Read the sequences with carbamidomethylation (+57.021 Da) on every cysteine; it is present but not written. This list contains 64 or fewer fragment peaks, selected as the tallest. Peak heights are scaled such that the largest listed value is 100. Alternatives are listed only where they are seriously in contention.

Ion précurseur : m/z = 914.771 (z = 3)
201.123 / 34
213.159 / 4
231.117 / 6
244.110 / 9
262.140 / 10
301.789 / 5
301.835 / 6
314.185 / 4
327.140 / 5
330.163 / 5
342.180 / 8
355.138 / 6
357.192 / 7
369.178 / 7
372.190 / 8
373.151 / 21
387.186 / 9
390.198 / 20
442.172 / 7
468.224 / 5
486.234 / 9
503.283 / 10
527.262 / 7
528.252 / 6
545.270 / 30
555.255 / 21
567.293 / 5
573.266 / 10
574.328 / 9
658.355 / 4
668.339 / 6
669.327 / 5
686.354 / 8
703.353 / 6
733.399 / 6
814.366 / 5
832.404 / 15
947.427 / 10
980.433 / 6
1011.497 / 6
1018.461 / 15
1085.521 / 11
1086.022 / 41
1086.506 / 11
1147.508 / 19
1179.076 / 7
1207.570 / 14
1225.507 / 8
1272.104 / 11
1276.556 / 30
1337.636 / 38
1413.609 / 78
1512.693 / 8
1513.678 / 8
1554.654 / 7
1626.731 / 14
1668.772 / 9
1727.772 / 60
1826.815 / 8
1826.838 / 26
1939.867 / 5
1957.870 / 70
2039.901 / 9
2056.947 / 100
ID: SIEGWIVMVTNVHEEADEEAIQDK
Chance of being right: 99%
PTMs: none | Theoretical neutral mass: 2741.2854 Da | Share of listed intensity explained: 74% | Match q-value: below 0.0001 | Protein match: RRM domain-containing protein (SMACR_02945, A0A8S8ZZM1) | Position in protein: 48-71 | Protein's organism: Sordaria macrospora | Precursor neutral mass: 2741.291 Da
Annotation: 201.12 b2 | 213.16 internal IV | 231.12 internal VM | 244.11 internal GW | 262.14 y2 | 330.16 b3 | 355.14 internal EGW-H2O | 357.19 internal GWI | 369.18 b4-H2O | 372.19 y3-H2O | 373.15 internal EGW | 387.19 b4 | 390.20 y3 | 486.23 internal IEGW | 503.28 y4 | 545.27 a5 | 555.26 b5-H2O | 573.27 b5 | 574.33 y5 | 658.36 a6 | 668.34 b6-H2O | 686.35 b6 | 703.35 y6 | 832.40 y7 | 947.43 y8 | 1018.46 y9 | 1085.52 y19 2+ | 1147.51 y10 | 1276.56 y11 | 1413.61 y12 | 1512.69 y13 | 1626.73 y14 | 1727.77 y15 | 1826.84 y16 | 1939.87 y17-H2O | 1957.87 y17 | 2056.95 y18

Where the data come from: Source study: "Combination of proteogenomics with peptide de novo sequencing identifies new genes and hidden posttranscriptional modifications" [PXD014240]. Biological source: Sordaria macrospora. Sample conditions: strain: R19027 (wild type); genotype: wild type; genome: PRJNA391581; material: mycelium; time: 7 days; medium: BMM liquid medium; method: trypsin digestion, pH 8. Cleaved with trypsin.